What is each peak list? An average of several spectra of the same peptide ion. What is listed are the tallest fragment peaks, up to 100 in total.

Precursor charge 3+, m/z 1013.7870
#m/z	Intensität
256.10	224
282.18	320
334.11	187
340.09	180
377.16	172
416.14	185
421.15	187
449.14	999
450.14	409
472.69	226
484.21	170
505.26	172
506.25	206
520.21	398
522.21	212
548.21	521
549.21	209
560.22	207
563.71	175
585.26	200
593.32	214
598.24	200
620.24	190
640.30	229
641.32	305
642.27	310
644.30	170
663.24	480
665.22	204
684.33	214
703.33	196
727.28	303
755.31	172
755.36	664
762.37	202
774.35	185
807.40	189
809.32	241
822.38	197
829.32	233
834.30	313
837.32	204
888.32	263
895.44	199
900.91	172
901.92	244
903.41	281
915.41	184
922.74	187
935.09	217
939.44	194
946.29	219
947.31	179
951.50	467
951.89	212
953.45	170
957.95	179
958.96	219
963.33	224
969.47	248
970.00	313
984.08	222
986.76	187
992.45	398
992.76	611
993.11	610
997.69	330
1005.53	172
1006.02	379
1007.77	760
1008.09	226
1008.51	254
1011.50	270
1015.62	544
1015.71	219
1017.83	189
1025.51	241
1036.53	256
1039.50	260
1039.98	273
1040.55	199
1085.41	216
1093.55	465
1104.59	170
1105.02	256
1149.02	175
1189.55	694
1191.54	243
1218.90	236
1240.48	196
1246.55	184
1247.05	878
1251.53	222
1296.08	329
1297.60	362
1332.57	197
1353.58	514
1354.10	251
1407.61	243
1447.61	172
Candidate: M[Oxidation]WDVDGNEYIDYVGSWGPAIIGHADDK - fairly high, 85%; else MW[Oxidation]DVDGNEYIDYVGSWGPAIIGHADDK - very low, 10%
Elemental formula: C136H191N33O45S; Calculated monoisotopic mass: 3038.3393 Da; Explained intensity: 37%; Cleavages seen: 14 of 26; Residues the ladder does not order: M1-W2, G6-N7, Y9-I10, D11-S15, P18-I20, H23-A24, D25-K27
Ions assigned for the first candidate: 449.14 b3, 1007.77 prec-H2O+++, 755.36 y7, 548.21 b4, 1353.58 y25++, 663.24 b5, 1093.55 y11, 450.14 b3 13C, 520.21 a4, 992.45 prec-CH4SO+++, 1296.08 y24++, 282.18 PAI internal, 834.30 b7, 642.27 y6, 1036.53 y10, 1354.10 y25++ 13C, 640.30 y12++, 1008.09 prec-NH3+++, 963.33 b8, 946.29 b8-NH3, 549.21 b4 13C, 585.26 y5, 703.33 y14-H2O++, 334.11 b2, 421.15 a3, 416.14 DGNE internal, 1246.55 y23++, 947.31 b8-NH3 13C, 377.16 y3, 900.91 y17++, 484.21 b4-CH4SO

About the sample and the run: Derived from Zea mays. Fragmentation: CID.